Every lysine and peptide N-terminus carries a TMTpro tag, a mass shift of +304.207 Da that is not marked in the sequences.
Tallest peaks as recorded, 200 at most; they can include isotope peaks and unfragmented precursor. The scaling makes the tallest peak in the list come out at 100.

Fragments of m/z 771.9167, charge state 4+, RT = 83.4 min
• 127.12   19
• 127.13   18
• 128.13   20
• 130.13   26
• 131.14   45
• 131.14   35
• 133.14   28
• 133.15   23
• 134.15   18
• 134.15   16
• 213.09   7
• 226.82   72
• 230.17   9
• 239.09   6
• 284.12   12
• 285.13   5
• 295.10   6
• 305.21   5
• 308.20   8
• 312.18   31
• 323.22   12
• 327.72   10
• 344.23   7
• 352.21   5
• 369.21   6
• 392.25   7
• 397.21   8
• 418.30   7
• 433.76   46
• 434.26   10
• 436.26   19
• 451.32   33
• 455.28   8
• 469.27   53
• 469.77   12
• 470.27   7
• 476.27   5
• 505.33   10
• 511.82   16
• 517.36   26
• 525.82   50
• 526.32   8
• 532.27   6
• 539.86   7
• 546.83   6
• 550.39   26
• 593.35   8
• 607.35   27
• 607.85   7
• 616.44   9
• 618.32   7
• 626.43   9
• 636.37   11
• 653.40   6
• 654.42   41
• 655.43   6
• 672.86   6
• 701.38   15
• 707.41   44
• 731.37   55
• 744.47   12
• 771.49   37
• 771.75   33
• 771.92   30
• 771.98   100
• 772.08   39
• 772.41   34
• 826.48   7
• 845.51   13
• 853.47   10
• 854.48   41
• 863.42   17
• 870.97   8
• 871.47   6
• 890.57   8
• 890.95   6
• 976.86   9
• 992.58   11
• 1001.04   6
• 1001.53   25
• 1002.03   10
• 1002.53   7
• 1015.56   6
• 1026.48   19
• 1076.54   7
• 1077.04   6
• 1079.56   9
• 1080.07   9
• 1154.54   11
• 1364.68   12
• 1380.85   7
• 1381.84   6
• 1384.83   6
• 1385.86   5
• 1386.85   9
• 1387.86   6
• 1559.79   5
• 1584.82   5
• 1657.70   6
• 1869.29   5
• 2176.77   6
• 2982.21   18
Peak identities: 451.32 y1 +K; 550.39 y2 +V; 344.23 y3^2+ +H; 744.47 y4 +G; 845.51 y5 +T; 992.58 y6 +F; 1584.82 y12; 870.97 y14^2+ +GV; 418.30 b1 +L; 517.36 b2 +V; 654.42 b3 +H; 327.72 b3^2+; 433.76 b5^2+ +PD; 469.27 b6^2+ +A; 525.82 b7^2+ +L; 607.35 b8^2+ +Y; 672.86 b9^2+ +M; 701.38 b10^2+ +G; 626.43 a3; 771.92 p^4+; 284.12 int(PDA); 397.21 int(PDAL); 305.21 cleaved tag; 127.12 reporter; 127.13 reporter; 128.13 reporter; 130.13 reporter; 131.14 reporter; 131.14 reporter; 133.14 reporter; 133.15 reporter; 134.15 reporter; 134.15 reporter; 285.13 int(PDA) isotope; 434.26 b5^2+ isotope; 469.77 b6^2+ isotope; 470.27 b6^2+ 2nd isotope; 526.32 b7^2+ isotope; 607.85 b8^2+ isotope; 655.43 b3 isotope; 871.47 y14^2+ isotope
Putative IDs:
1. LVHPDALYMGVGGTYDVFTGHVK | 0.99
Mods: only the fixed ones; Chemical formula: C130[13C]14H220N30[15N]4O38S; Theoretical neutral mass: 3083.6400 Da; Mass error: -0.7 ppm; Matched intensity: 45%; Backbone bonds with an ion: 16 of 22; Residues whose order the peaks leave open: P4-D5, G12-V17
Further peaks fit a co-eluting peptide: SLMAFPPLQYTGSPSTASR (3+), giving 505.33 b2; 618.32 y6; 636.37 b3; 707.41 b4; 854.48 b5; 863.42 y9; 1026.48 y10; 1154.54 y11; 1364.68 y13

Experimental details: Digest: trypsin. The measurements were made on Orbitrap Fusion Lumos.